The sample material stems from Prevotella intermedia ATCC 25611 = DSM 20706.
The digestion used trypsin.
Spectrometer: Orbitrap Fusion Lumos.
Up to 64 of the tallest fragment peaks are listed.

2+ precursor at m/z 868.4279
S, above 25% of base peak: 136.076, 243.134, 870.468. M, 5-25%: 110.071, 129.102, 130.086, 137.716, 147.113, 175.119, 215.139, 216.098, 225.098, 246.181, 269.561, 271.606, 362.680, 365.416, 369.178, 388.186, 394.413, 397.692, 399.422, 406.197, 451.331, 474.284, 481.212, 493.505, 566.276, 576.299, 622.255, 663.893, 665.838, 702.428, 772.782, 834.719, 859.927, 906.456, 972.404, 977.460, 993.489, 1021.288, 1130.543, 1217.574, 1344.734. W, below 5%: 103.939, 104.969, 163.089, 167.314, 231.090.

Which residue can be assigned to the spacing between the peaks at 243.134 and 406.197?
The interval measures 163.063 and matches tyrosine (Y), residue mass 163.063.

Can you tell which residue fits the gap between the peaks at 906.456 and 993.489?
They sit 87.033 apart, and that matches serine (S) (residue mass 87.032).

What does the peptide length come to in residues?
Residues: 16.

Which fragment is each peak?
{"147.11": "y1+", "246.18": "y2+", "576.30": "y5+", "906.46": "y9+", "993.49": "y10+", "1130.54": "y11+", "1217.57": "y12+", "665.84": "y13++", "243.13": "b2+", "406.20": "b3+", "129.10": "y1-H2O+", "130.09": "y1-NH3+", "388.19": "b3-H2O+", "215.14": "a2+", "216.10": "int. NT", "225.10": "int. SH", "110.07": "immonium H", "136.08": "immonium Y"}

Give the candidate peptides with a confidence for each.
ELYISHSSGSVNTDVK - 99%

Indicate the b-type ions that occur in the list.
b2 and b3.

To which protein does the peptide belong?
Leucine rich repeat protein (CUB97_06215, A0A2M8M9K8), residues 269 to 284; the same sequence is also encoded elsewhere (other genes: 13).

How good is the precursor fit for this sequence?
Expected m/z 868.4285; deviation -0.7 ppm.

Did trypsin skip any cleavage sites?
Missed sites: 0.